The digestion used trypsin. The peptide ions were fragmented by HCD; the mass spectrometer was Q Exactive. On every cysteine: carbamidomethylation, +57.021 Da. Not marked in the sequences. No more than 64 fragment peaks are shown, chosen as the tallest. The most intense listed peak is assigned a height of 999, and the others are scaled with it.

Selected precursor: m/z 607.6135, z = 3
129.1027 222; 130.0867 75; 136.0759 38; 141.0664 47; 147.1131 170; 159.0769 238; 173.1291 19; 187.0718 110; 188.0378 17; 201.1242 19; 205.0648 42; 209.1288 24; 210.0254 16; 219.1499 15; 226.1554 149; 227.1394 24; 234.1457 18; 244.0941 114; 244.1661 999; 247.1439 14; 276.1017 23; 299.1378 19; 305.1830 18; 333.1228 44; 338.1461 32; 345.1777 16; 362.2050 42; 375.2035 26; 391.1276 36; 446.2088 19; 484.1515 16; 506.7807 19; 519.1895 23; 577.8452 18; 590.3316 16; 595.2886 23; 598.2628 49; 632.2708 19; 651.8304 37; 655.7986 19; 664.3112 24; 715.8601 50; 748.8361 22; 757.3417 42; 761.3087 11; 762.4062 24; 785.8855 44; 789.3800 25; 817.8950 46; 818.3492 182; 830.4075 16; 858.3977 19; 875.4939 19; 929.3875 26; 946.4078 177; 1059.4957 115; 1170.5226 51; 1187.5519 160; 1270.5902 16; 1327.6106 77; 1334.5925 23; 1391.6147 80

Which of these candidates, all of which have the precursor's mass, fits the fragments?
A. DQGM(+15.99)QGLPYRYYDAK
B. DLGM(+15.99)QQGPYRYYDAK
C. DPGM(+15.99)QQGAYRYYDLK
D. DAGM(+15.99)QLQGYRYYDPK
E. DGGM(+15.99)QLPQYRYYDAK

The answer is D, DAGM(+15.99)QLQGYRYYDPK.

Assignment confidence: 99%
Peak labels: 129.1027 y1-H2O | 130.0867 y1-NH3 | 136.0759 Y immonium | 147.1131 y1 | 159.0769 a2 | 187.0718 b2 | 205.0648 GM(+15.99) internal | 226.1554 y2-H2O | 227.1394 y2-NH3 | 244.0941 b3 | 244.1661 y2 | 276.1017 M(+15.99)Q internal | 333.1228 GM(+15.99)Q internal | 391.1276 b4 | 446.2088 GM(+15.99)QL internal | 519.1895 b5 | 595.2886 y9++ | 598.2628 RYYD internal | 632.2708 b6 | 651.8304 y10++ | 715.8601 y11++ | 785.8855 y13-CH4SO++ | 789.3800 y12++ | 817.8950 y13++